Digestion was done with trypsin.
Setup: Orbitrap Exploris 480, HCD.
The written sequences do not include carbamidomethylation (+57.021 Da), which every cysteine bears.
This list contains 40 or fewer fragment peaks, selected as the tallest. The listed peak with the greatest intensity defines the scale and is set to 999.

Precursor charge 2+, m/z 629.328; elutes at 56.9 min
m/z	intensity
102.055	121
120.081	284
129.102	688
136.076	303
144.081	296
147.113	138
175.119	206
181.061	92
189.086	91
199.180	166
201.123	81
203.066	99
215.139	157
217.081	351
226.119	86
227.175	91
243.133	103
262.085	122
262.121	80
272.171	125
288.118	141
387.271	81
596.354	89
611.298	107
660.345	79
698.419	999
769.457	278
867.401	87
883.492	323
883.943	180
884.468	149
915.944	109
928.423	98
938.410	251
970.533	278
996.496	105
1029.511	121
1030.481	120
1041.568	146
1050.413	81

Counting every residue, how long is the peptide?
Length: 12 residues.

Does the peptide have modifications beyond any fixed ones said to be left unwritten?
No modifications to list.

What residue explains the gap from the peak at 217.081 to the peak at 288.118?
The residue mass of alanine (A) is 71.037, which matches the gap of 71.037.

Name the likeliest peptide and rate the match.
TDASNAPVDLVR (near certain)

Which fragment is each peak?
175.119 -> y1, 387.271 -> y3, 698.419 -> y6, 769.457 -> y7, 883.492 -> y8, 970.533 -> y9, 1041.568 -> y10, 217.081 -> b2, 288.118 -> b3, 189.086 -> a2

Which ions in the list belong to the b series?
b2 and b3.